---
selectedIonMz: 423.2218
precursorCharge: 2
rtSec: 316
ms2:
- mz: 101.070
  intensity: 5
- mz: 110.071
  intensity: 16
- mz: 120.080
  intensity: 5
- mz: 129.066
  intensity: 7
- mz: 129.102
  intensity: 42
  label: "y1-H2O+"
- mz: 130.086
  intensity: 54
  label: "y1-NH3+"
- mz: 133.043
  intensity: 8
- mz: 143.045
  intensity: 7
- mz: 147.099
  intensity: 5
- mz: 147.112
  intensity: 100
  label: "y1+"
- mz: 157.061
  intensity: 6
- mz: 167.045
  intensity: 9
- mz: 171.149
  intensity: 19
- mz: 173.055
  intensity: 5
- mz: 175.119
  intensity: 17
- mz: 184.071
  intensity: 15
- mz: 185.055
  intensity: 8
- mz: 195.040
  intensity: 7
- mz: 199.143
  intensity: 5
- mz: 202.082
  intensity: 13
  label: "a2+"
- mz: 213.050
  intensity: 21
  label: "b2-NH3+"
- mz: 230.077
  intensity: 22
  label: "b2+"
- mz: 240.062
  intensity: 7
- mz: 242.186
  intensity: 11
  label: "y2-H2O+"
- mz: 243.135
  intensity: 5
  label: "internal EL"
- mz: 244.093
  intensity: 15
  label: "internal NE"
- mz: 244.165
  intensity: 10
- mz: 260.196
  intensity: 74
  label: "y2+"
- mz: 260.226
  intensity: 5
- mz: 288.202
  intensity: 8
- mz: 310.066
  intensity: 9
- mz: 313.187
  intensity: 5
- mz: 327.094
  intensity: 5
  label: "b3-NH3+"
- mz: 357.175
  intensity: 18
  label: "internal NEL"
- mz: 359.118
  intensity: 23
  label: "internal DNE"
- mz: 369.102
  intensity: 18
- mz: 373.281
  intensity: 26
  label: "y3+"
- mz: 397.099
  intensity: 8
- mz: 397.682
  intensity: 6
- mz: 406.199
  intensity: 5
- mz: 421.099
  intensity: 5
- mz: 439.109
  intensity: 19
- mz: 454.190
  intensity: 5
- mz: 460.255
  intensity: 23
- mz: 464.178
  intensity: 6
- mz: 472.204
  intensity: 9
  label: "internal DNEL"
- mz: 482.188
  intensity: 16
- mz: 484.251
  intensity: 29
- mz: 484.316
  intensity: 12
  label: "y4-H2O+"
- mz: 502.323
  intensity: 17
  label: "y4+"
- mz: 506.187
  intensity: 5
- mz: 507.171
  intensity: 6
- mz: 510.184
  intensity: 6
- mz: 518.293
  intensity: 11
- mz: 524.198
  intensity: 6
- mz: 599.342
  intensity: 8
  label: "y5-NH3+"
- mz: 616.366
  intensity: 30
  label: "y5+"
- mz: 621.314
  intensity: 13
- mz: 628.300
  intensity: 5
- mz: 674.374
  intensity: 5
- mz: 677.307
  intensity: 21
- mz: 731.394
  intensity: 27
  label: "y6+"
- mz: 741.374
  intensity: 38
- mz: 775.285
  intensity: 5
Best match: NDNELLK
Match confidence: secure
Formula: C35H60N10O14
Calculated monoisotopic mass: 844.4290 Da
Mass error: +0.0 ppm
Bond coverage: 6 of 6
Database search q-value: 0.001
Measured neutral mass: 844.429 Da
Order not fixed by the main ion series: none

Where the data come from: The digestion used trypsin. MS used: Orbitrap Fusion Lumos.